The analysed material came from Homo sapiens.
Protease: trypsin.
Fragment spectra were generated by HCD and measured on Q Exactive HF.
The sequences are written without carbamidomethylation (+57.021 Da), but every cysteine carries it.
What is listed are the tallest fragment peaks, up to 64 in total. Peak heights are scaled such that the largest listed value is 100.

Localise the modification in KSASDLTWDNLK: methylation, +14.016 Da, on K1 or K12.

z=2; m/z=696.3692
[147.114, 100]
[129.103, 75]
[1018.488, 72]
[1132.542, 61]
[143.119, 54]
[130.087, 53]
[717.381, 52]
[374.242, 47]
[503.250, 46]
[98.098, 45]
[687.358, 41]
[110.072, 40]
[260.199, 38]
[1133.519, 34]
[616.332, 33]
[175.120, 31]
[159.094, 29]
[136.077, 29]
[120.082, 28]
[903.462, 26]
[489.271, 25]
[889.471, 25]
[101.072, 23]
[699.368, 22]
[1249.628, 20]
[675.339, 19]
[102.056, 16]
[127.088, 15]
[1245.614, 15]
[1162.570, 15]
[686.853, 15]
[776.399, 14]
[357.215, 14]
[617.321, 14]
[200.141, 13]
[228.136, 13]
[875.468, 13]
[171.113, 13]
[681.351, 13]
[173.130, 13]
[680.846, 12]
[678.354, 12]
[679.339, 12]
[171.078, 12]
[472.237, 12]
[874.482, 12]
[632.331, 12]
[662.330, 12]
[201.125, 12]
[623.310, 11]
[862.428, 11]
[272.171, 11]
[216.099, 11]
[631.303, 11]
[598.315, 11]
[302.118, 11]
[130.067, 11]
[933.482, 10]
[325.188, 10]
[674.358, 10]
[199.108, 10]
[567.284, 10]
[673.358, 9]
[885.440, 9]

The modification sits at K1, so the peptide is K(me)SASDLTWDNLK. What is seen for y1 at 147.114, b9 at 1018.488 and b10 at 1132.542 fits K1 and does not fit K12.

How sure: 90%
Fragment assignments: y1 (147.114), y1-H2O (129.103), b9 (1018.488), b10 (1132.542), y1-NH3 (130.087), b7 (717.381), y3 (374.242), b5 (503.250), precursor-H2O^2 (687.358), y2 (260.199), b6 (616.332), imm W (159.094), b8 (903.462), y4 (489.271), y7 (889.471), b7-H2O (699.368), y11 (1249.628), y5 (675.339), b11 (1245.614), y10 (1162.570), y6 (776.399), y3-NH3 (357.215), internal-NL-CO (200.141), internal-NL (228.136), a8 (875.468), y4-NH3 (472.237), b11^2 (623.310), b6-H2O (598.315), internal-WD (302.118), b8-H2O (885.440)